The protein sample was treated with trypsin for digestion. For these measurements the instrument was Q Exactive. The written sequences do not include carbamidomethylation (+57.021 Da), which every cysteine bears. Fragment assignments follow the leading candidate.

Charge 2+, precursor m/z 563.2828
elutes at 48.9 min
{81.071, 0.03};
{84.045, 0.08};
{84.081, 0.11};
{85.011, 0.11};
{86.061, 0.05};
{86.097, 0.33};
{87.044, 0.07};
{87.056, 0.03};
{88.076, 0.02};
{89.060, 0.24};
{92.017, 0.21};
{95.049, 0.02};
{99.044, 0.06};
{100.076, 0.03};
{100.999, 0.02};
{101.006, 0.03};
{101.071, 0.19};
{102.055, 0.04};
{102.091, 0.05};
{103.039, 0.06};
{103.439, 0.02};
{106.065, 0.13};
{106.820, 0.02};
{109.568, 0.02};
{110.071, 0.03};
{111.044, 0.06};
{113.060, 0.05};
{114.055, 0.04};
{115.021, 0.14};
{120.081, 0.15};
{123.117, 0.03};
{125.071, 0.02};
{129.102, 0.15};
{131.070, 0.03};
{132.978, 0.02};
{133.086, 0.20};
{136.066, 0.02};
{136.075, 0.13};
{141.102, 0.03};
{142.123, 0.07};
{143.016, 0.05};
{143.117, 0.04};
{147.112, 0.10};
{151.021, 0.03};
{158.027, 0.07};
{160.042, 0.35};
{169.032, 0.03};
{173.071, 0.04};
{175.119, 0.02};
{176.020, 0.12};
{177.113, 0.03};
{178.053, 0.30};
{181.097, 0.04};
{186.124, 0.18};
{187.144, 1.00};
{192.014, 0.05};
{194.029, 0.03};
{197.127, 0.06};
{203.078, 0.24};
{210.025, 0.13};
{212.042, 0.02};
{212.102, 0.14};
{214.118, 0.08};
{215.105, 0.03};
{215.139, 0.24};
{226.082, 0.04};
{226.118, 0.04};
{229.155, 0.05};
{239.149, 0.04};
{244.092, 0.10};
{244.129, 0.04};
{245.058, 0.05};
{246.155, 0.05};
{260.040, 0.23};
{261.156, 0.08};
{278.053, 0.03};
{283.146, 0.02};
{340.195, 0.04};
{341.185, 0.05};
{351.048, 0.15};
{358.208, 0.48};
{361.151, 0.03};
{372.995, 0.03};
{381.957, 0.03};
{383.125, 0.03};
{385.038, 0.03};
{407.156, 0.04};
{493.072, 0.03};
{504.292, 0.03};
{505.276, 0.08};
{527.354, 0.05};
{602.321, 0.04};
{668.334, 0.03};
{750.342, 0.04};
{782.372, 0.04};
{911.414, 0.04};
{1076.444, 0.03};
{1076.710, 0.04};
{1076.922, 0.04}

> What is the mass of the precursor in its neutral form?
1124.551 Da = 2 × (m/z − 1.00728).

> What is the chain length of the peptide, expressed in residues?
9 residues long.

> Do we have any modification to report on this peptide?
No, there is none to report.

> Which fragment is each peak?
y1 +K (147.112); y2 +N (261.156); y3 +P (358.208); y4 +F (505.276); y5 +Y (668.334); y6 +N (782.372); y7 +E (911.414); b2 +TL (215.139); y1-H2O (129.102); y2-NH3 (244.129); y3-H2O (340.195); y3-NH3 (341.185); b2-H2O (197.127); b6-H2O (750.342); a2 (187.144); internal ENY (407.156); imm(E-H2O) (84.045); imm(K-NH3) (84.081); imm(L/I) (86.097); imm(N) (87.056); imm(E) (102.055); imm(F) (120.081); imm(Y) (136.075)

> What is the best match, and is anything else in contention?
TLENYFPNK
Est. probability: 0.99